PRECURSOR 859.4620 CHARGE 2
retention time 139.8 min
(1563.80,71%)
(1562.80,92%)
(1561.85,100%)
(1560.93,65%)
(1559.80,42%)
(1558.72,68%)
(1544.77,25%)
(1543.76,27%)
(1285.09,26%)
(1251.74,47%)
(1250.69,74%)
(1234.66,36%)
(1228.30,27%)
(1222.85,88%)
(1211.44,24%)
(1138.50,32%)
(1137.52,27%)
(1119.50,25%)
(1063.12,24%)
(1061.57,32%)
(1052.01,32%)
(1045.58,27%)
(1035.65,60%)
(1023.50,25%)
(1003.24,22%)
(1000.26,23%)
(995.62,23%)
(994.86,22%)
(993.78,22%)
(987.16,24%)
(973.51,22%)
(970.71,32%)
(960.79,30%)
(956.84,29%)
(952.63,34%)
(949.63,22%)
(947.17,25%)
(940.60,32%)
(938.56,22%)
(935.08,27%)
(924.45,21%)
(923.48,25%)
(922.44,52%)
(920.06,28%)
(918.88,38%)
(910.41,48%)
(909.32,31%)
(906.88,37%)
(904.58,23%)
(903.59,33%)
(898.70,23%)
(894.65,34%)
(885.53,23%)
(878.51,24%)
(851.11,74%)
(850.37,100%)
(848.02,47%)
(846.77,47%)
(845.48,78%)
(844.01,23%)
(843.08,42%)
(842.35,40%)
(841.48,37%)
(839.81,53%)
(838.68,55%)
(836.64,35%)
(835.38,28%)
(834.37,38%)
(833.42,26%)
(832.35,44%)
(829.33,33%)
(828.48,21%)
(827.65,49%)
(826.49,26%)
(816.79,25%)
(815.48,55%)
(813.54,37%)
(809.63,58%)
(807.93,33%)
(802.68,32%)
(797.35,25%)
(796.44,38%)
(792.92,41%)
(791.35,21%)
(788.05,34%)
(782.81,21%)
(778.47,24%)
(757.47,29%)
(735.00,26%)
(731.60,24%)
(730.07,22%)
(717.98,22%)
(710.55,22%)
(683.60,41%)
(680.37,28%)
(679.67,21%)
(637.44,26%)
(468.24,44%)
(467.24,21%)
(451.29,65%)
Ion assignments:
mz,ion
467.24,y3
796.44,y6
1023.50,y8
1137.52,y9
1250.69,y10
468.24,b1
809.63,b4
1035.65,b6
1543.76,b10
850.37,prec-H2O++
797.35,y6 iso1
1544.77,b10 iso1
First choice: [TMTpro]-YLNNIISEYER
Probability: 0.99
Modified residues: a TMTpro tag on the N-terminus
Elemental formula: C71[13C]7H121N17[15N]2O24
Share of listed intensity explained: 14%
Organism: Homo sapiens
Order not fixed by the main ion series: S7-E8, Y9-E10

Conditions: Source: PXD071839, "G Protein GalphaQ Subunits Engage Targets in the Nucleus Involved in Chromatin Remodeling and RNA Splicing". The sample material stems from Homo sapiens. Experimental condition: strain: HEK293A; material: cells; extract: streptavidin pulldown of biotinylated proteins; multiplexed conditions: Galphaq(Q209L)-TurboID, Galphaq(wild type)-TurboID, TurboID-CaaX control. Enzymatic digestion was performed using trypsin. Instrument used: Orbitrap Fusion. Fragmentation used: CID. Expect fragment mass errors of up to 0.5 m/z.